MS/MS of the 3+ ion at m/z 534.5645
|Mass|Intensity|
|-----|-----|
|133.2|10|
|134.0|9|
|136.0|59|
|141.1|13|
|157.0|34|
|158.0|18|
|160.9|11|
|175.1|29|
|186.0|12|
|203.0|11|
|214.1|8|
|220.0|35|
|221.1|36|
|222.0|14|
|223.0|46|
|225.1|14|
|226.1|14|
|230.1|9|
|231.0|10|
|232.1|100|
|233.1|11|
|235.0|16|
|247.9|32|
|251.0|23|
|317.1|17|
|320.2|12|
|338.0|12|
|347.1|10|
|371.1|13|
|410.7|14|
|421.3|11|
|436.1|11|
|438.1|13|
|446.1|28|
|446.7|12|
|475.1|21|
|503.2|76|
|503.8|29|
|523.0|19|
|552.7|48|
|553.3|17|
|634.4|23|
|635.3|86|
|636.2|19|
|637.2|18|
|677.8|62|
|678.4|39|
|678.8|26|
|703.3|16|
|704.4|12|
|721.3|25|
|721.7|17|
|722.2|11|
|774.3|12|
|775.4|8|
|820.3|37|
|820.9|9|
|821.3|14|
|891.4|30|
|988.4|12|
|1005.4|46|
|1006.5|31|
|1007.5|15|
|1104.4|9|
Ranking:
1) C[Carbamidomethyl]SSYVNAK[Carbamidomethyl]C[Carbamidomethyl]QDGR | 90%
Mods: carbamidomethylation on C1, carbamidomethylation on K8 and carbamidomethylation on C9; Theoretical neutral mass: 1600.6722 Da; Mass error: -0.3 ppm; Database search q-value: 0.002; Residues the ladder does not order: none
Fragment assignments:
imm Y	136.0
y1-H2O	157.0
y1	175.1
y2-H2O	214.1
a2	220.0
b2-H2O	230.1
y2	232.1
b2	247.9
b3-H2O	317.1
y3	347.1
y6++	410.7
y7++	446.1
y4	475.1
y8++	503.2
y9++	552.7
y10++	634.4
y5	635.3
y5 M+1	636.2
y11++	677.8
y12++	721.3
y6	820.3
y7	891.4
y8-NH3	988.4
y8	1005.4
y8 M+1	1006.5
y9	1104.4

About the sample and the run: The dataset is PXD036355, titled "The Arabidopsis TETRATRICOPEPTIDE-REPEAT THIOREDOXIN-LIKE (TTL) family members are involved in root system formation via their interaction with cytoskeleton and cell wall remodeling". The sample was taken from Arabidopsis thaliana. Sample conditions: material: seedlings (2-week-old); extract: anti-GFP immunoprecipitate. The digest was prepared with trypsin. The mass spectrometer was Orbitrap Fusion. Fragment tolerance: 0.5 m/z.